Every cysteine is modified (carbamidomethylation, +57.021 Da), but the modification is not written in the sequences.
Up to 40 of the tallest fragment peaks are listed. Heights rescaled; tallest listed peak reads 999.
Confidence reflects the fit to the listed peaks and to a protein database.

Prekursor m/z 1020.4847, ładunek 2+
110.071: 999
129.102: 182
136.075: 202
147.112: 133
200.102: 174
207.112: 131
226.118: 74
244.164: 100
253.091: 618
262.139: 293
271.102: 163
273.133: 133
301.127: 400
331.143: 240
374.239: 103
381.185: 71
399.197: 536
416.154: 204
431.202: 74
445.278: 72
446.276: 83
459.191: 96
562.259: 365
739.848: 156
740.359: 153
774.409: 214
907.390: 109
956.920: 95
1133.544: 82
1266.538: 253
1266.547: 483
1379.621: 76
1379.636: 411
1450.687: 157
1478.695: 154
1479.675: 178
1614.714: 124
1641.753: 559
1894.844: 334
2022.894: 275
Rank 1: AYSHYERPFDLVYHDK
Confidence in the match: near certain, 99%
Alternatives: none in contention
Mods: none | Calculated monoisotopic mass: 2038.9537 Da | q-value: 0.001 | Measured neutral mass: 2038.955 Da | Order not fixed by the main ion series: A1-H4, Y5-R7, P8-D10
Fragment annotation: 110.071 (immonium H); 129.102 (y1-18); 136.075 (immonium Y); 147.112 (y1); 207.112 (a2); 253.091 (internal-HD); 262.139 (y2); 273.133 (internal-HY-28); 301.127 (internal-HY); 381.185 (y3-18); 399.197 (y3); 416.154 (internal-YHD); 431.202 (a4); 459.191 (b4); 562.259 (y4); 739.848 (b12^2+); 774.409 (y6); 907.390 (b7); 1133.544 (y9); 1266.547 (b10); 1379.636 (b11); 1478.695 (b12); 1641.753 (b13)

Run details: Enzymatic digestion was performed using trypsin. Acquired on Q Exactive. The peak lists were processed by MaxQuant, which moves fragments of known charge to their 1+ m/z.